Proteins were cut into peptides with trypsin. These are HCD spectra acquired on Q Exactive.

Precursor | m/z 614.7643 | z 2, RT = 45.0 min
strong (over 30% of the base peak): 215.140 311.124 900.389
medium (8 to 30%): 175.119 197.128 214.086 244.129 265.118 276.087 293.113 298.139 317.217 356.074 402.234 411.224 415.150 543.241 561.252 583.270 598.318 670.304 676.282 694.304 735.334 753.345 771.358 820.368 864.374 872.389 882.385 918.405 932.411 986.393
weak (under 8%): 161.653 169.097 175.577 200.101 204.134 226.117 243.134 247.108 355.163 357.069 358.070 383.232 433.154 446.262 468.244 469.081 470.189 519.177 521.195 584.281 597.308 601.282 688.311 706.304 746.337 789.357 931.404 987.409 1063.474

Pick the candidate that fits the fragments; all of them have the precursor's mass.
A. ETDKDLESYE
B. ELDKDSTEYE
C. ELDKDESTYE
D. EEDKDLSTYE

Candidate B. Matching b and y ions: 2 for A, 7 for B, 5 for C and 2 for D.

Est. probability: 99%
Identified fragments:
215.14 → a2
243.13 → b2
244.13 → int(DK)
293.11 → y2-H2O
311.12 → y2
433.15 → int(DSTE)
468.24 → b4-H2O
583.27 → b5-H2O
601.28 → b5
670.30 → b6-H2O
688.31 → b6
771.36 → b7-H2O
789.36 → b7
900.39 → b8-H2O
918.41 → b8
986.39 → y8